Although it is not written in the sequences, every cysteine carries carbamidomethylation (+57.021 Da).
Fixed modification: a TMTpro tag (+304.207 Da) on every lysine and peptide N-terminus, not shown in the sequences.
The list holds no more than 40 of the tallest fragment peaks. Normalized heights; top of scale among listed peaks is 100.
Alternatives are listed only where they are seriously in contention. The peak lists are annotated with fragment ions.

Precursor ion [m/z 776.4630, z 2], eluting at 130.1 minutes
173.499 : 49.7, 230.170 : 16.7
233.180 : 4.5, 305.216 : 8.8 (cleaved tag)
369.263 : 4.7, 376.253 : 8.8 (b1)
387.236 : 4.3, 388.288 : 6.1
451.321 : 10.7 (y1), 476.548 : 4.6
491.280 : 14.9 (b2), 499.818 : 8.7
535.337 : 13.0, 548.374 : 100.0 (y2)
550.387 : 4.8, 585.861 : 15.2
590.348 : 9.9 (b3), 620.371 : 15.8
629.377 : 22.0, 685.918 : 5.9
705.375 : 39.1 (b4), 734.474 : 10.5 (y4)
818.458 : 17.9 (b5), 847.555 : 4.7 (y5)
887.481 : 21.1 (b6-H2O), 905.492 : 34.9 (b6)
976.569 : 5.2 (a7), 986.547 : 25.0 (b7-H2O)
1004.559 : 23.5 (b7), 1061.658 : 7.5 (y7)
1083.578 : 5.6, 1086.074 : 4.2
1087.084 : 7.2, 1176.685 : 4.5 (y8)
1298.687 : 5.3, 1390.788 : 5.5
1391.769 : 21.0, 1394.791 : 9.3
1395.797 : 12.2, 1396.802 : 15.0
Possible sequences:
  ADVDISVPK | 99%
Mods: only the fixed ones; Chemical formula: C57[13C]14H120N12[15N]4O21; Cleavages seen: 8 of 8; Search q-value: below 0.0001; Protein: AHNAK nucleoprotein (Ahnak, E9Q616); Protein positions: 1024-1032; Organism: Mus musculus; Order taken from the database: none

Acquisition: The sample was taken from Mus musculus. Protease used: trypsin. The instrument was Orbitrap Fusion, and the fragmentation method was HCD.